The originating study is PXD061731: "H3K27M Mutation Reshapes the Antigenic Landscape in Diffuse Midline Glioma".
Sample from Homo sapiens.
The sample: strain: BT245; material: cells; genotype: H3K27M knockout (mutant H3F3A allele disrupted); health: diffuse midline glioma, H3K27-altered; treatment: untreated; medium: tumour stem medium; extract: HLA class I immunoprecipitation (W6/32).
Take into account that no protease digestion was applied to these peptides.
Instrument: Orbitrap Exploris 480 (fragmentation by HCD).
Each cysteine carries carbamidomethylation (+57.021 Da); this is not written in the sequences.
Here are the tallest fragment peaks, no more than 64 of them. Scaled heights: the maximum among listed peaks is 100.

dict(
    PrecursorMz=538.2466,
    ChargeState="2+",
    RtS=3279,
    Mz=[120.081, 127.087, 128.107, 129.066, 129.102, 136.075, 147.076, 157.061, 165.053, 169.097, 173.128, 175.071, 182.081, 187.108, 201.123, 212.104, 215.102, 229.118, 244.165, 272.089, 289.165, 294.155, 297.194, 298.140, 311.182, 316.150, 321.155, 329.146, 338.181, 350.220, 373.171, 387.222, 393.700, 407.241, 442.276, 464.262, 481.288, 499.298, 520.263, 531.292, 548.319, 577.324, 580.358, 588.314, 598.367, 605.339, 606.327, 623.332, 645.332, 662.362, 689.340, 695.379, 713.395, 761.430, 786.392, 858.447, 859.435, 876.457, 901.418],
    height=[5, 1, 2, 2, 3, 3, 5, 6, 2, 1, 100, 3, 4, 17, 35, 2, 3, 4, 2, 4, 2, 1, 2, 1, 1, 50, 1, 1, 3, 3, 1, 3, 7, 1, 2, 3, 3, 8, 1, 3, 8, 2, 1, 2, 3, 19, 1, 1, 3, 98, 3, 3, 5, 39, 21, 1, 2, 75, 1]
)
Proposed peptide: SSDPGRFFY
Probability correct: 90%
PTMs: none | Calculated mass: 1074.4771 Da | Precursor mass error: +1.5 ppm | Bond coverage: 5 of 8 | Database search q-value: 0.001 | Source protein: Cadherin-20 (CDH20, Q9HBT6) | Position in protein: 430-438 | Taxon: Homo sapiens | Measured neutral mass: 1074.479 Da
Interpreted peaks: 120.08 = F immonium, 136.08 = Y immonium, 147.08 = a2+, 157.06 = b2-H2O+, 175.07 = b2+, 182.08 = y1+, 272.09 = b3-H2O+, 329.15 = y2+, 393.70 = y6++, 689.34 = y5+, 786.39 = y6+, 901.42 = y7+